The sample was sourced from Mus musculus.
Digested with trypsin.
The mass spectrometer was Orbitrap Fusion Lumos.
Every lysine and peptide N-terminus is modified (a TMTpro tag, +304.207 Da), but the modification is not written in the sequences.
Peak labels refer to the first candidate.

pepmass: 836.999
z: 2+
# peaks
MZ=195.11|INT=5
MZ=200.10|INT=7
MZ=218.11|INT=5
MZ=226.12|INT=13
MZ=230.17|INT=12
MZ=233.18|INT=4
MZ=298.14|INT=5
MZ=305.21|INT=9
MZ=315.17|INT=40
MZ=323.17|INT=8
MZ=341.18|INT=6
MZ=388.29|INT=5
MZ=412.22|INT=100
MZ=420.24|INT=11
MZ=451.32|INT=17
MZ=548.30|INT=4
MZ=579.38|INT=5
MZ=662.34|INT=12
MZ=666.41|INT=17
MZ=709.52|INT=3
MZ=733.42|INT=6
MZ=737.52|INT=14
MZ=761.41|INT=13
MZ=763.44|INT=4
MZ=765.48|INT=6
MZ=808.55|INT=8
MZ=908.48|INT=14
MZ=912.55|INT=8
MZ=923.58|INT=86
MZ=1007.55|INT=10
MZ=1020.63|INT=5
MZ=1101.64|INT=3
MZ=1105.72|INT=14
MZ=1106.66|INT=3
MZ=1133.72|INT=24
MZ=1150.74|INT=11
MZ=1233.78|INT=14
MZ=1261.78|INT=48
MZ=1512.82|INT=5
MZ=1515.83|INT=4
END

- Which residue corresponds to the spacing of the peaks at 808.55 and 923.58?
  Gap of 115.03 observed, consistent with residue mass 115.03 for aspartate (D).

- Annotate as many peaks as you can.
  y2 +QA	218.11
y3 +P	315.17
y4 +P	412.22
b1 +K	737.52
b2 +A	808.55
b3 +D	923.58
b4 +P	1020.63
b5 +L	1133.72
b6 +Q	1261.78
y2-H2O	200.10
y3-NH3	298.14
a1	709.52
a5	1105.72
a6	1233.78
internal-PP	195.11
internal-QP	226.12
internal-QPP	323.17
tag ion	305.21

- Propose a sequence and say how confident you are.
  KADPLQPPQA (99%)

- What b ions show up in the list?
  b1, b2, b3, b4, b5 and b6.